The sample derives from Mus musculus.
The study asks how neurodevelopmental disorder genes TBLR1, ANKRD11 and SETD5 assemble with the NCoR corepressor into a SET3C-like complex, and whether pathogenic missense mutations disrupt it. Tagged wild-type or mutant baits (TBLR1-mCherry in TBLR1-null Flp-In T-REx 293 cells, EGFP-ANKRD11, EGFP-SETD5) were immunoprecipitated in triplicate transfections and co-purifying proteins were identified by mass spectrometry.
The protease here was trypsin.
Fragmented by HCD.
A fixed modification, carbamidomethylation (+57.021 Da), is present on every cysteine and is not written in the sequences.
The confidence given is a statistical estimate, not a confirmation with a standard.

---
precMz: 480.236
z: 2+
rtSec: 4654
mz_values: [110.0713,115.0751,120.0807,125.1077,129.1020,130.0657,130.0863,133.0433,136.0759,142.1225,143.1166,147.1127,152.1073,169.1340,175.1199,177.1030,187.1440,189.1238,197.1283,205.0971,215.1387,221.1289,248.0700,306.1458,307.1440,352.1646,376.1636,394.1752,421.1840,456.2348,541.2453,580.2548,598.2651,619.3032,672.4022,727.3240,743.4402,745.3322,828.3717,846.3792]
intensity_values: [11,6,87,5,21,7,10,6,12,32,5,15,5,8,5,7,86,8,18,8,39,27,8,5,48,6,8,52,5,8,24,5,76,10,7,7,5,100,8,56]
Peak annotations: y1 at 147.1127, y2 at 307.1440, y3 at 394.1752, y4 at 541.2453, y5 at 598.2651, y6 at 745.3322, y7 at 846.3792, b2 at 215.1387, y1-H2O at 129.1020, y1-NH3 at 130.0863, y3-H2O at 376.1636, y5-H2O at 580.2548, y6-H2O at 727.3240, y7-H2O at 828.3717, b2-H2O at 197.1283, a2 at 187.1440, internal FG-CO at 177.1030, internal FG at 205.0971, internal SC at 248.0700, internal TFG at 306.1458, internal FGF at 352.1646, immonium F at 120.0807, immonium C(cam) at 133.0433
Assignment: ITFGFSCK
Confidence in the match: firm
PTMs: only the fixed ones
Formula: C44H66N10O12S
Explained intensity: 81%
Bonds covered: 7 of 7
Protein: MORC family CW-type zinc finger protein 4 (Morc4, Q8BMD7)
Residues: 318-325
Order not fixed by the main ion series: none